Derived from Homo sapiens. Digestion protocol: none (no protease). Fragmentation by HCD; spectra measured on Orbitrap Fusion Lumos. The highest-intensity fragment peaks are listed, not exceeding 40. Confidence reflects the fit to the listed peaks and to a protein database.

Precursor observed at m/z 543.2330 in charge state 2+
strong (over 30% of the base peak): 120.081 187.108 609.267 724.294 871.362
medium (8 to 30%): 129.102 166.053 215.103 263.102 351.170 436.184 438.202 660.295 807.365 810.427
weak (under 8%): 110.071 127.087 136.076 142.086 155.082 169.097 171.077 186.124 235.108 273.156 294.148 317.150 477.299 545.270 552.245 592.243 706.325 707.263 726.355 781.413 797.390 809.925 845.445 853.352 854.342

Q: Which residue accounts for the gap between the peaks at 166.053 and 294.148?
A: The step is 128.095; lysine (K) has residue mass 128.095 and matches it.

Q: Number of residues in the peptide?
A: The peptide is 10 residues long.

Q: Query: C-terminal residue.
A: Methionine, M.

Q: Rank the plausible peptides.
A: DVFDGNSGKM(+15.99) (firm)

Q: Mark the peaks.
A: 166.053 is y1 +M(+15.99), 294.148 is y2 +K, 351.170 is y3 +G, 438.202 is y4 +S, 552.245 is y5 +N, 609.267 is y6 +G, 724.294 is y7 +D, 871.362 is y8 +F, 436.184 is y8(2+), 215.103 is b2 +DV, 545.270 is y6-CH4SO, 592.243 is y6-NH3, 660.295 is y7-CH4SO, 707.263 is y7-NH3, 807.365 is y8-CH4SO, 853.352 is y8-H2O, 854.342 is y8-NH3, 187.108 is a2, 186.124 is internal-GK, 235.108 is internal-FD-CO, 263.102 is internal-FD, 273.156 is internal-SGK, 120.081 is F immonium